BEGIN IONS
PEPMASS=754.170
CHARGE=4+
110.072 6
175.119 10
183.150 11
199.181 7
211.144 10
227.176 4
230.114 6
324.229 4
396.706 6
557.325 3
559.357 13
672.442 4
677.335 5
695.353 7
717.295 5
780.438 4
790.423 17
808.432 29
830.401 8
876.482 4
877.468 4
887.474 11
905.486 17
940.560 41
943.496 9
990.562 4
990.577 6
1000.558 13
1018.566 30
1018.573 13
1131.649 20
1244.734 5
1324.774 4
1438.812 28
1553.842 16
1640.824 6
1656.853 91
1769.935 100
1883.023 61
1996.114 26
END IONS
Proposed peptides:
#1 TQLQHSLPLLLICDNLRDPGNLGTILR (99%)
Mods: none; Molecular formula: C132H225N39O39S; Monoisotopic mass: 3012.6543 Da; Explained intensity: 91%; Backbone bonds with an ion: 15 of 26; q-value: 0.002; From protein: rRNA methyltransferase 3, mitochondrial (MRM3, Q9HC36); Species: Homo sapiens; Measured neutral mass: 3012.651 Da; Residues whose order the peaks leave open: T1-Q2, L3-S6, L16-D18, P19-N21, G23-L26
Fragment ions: 175.119 (y1), 559.357 (y5), 672.442 (y6), 940.560 (y9), 1324.774 (y12), 1438.812 (y13), 1553.842 (y14), 1656.853 (y15), 1769.935 (y16), 1883.023 (y17), 1996.114 (y18), 230.114 (b2), 695.353 (b6), 808.432 (b7), 905.486 (b8), 1018.566 (b9), 1131.649 (b10), 1244.734 (b11), 677.335 (b6-H2O), 790.423 (b7-H2O), 887.474 (b8-H2O), 1000.558 (b9-H2O), 557.325 (b10-H2O^2), 780.438 (a7), 990.577 (a9), 183.150 (int. LP-CO), 199.181 (int. LL-CO), 211.144 (int. LP), 227.176 (int. LL), 324.229 (int. LPL), 110.072 (imm H)

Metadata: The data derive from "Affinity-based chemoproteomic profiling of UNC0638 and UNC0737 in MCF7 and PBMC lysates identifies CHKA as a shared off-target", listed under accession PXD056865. Sample from Homo sapiens. Experimental condition: strain: MCF7; material: whole cell lysate; extract: affinity pull-down on immobilised UNC0965 (biotinylated UNC0638). The peptides come from proteins digested with trypsin. Instrument | Q Exactive. The peak lists were processed by MaxQuant, which moves fragments of known charge to their 1+ m/z.